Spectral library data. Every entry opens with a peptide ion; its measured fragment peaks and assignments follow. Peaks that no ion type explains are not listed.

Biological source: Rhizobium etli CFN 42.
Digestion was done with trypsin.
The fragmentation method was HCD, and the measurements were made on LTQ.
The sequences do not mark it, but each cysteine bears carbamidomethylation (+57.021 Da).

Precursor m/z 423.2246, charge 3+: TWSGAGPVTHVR
pic 110.072 / 16 [immonium H]
pic 158.093 / 12 [y1-NH3]
pic 159.092 / 13 [immonium W]
pic 175.120 / 100 [y1]
pic 260.140 / 66 [a2]
pic 274.189 / 17 [y2]
pic 288.136 / 19 [b2]
pic 354.713 / 35 [y6++]
pic 383.224 / 41 [y7++]
pic 411.248 / 23 [y3]
pic 512.297 / 56 [y4]
pic 611.364 / 25 [y5]
pic 708.418 / 50 [y6]
pic 765.439 / 41 [y7]
Conf.: almost certain, 99%

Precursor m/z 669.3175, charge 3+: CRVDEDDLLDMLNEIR
pic 175.120 / 17 [y1]
pic 201.124 / 12 [DL-CO internal]
pic 229.120 / 9 [DL internal]
pic 243.135 / 3 [EI internal]
pic 244.094 / 8 [NE internal]
pic 288.205 / 15 [y2]
pic 357.178 / 3 [LNE internal]
pic 388.159 / 3 [b6++]
pic 417.248 / 5 [y3]
pic 445.671 / 13 [b7++]
pic 488.217 / 6 [MLNE internal]
pic 502.214 / 6 [b8++]
pic 514.262 / 3 [y4-NH3]
pic 531.239 / 6 [b4]
pic 531.291 / 36 [y4]
pic 616.270 / 7 [b10++]
pic 627.350 / 3 [y5-NH3]
pic 644.376 / 36 [y5]
pic 660.281 / 5 [b5]
pic 775.309 / 8 [b6]
pic 775.418 / 34 [y6]
pic 872.435 / 4 [y7-H2O]
pic 873.422 / 7 [y7-NH3]
pic 890.336 / 100 [b7]
pic 890.445 / 93 [y7]
pic 975.421 / 3 [a8]
pic 1003.419 / 77 [b8]
pic 1003.530 / 23 [y8]
pic 1088.512 / 3 [a9]
pic 1116.504 / 7 [b9]
pic 1231.533 / 26 [b10]
pic 1362.572 / 7 [b11]
Conf.: almost certain, 99%

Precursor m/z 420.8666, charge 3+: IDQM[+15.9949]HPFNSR
pic 110.072 / 62 [immonium H]
pic 120.081 / 10 [immonium F]
pic 158.093 / 14 [y1-NH3]
pic 175.120 / 73 [y1]
pic 201.124 / 10 [a2]
pic 211.109 / 9 [b2-H2O]
pic 391.131 / 6 [DQM[+15.9949] internal]
pic 507.734 / 8 [y8-H2O++]
pic 508.229 / 12 [y8-NH3++]
pic 523.268 / 9 [y4]
pic 542.255 / 30 [y9-CH4SO++]
pic 574.254 / 17 [y9++]
pic 620.318 / 100 [y5]
pic 757.370 / 21 [y6]
Conf.: almost certain, 99%

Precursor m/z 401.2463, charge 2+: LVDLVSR
pic 112.088 / 4 [immonium R-NH3]
pic 158.093 / 9 [y1-NH3]
pic 175.120 / 82 [y1]
pic 185.166 / 66 [a2]
pic 213.161 / 13 [b2]
pic 245.125 / 7 [y2-NH3]
pic 262.153 / 9 [y2]
pic 328.188 / 9 [b3]
pic 361.221 / 9 [y3]
pic 474.306 / 25 [y4]
pic 589.333 / 100 [y5]
pic 688.401 / 21 [y6]
Conf.: almost certain, 98%